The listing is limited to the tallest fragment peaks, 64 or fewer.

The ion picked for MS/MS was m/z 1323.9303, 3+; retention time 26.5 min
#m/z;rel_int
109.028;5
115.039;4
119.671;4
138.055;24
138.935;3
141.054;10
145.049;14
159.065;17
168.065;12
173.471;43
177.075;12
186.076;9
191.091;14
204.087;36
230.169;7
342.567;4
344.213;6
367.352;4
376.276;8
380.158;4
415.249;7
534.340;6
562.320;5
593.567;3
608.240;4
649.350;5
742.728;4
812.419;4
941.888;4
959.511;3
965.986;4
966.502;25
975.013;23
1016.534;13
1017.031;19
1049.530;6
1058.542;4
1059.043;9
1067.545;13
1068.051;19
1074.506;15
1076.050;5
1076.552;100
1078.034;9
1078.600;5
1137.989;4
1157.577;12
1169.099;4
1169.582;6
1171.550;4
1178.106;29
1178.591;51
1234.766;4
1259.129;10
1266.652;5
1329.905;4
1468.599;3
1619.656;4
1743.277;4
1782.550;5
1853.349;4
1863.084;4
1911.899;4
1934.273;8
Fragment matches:
376.276: y1+ +K[+229.1629]
534.340: y3+ +GT
344.213: b1+ +[+229.1629]-N
415.249: b2+ +A
562.320: b3+ +F
649.350: b4+ +S
812.419: b5+ +Y
1074.506: b7+ +FD
1169.582: b8-H2O+
138.055: HexNAc fragment
168.065: HexNAc-2H2O
186.076: HexNAc-H2O
204.087: HexNAc
975.013: Y0++
1076.552: Y1++
1178.106: Y2++
1259.129: Y3++
230.169: whole tag
Proposed sequence: [+229.1629]-NAFSYFDLNNGTK[+229.1629], glycosylated (about 2020 Da of glycan, composition uncertain), taking the precursor as the M+1 isotope peak
Estimated confidence: 90%
Next best: none

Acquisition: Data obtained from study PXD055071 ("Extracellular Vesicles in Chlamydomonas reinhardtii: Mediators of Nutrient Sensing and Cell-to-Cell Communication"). organism=Chlamydomonas reinhardtii. Experimental condition: material: extracellular vesicles from culture medium. The proteins underwent trypsin digestion. The spectra come from Orbitrap Fusion, and fragmentation was by HCD.